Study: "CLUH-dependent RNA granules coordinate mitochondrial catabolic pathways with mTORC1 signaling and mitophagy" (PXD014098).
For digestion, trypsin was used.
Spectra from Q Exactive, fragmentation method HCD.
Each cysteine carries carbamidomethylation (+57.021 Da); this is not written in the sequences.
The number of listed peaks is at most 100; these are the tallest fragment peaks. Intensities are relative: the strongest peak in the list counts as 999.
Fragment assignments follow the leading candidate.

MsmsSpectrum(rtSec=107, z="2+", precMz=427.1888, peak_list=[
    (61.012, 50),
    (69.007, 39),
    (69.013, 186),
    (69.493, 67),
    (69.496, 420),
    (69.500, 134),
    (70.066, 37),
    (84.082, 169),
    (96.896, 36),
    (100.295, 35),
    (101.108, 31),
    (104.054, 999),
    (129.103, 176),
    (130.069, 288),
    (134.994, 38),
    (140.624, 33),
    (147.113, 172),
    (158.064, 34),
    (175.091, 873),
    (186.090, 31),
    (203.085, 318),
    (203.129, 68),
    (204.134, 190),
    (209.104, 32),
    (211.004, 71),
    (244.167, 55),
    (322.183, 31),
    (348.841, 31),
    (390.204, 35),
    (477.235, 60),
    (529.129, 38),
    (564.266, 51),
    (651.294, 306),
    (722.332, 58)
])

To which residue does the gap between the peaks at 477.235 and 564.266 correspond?
The interval measures 87.031 and matches serine (S), residue mass 87.032.

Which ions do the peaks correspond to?
147.113 = y1 +K, 204.134 = y2 +G, 390.204 = y4 +GE, 477.235 = y5 +S, 564.266 = y6 +S, 651.294 = y7 +S, 722.332 = y8 +A, 203.085 = b2 +MA, 129.103 = y1-H2O, 175.091 = a2, 84.082 = imm(K-NH3), 101.108 = imm(K), 104.054 = imm(M)

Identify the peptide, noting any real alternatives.
MASSSGEGK (confidence 99%)

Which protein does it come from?
NADPH--cytochrome P450 reductase (Por, P37040), residues 405 to 413.

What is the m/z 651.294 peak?
Ion: y7. m/z: 651.294. Corresponds to the last 7 residues (SSSGEGK), charge 1+.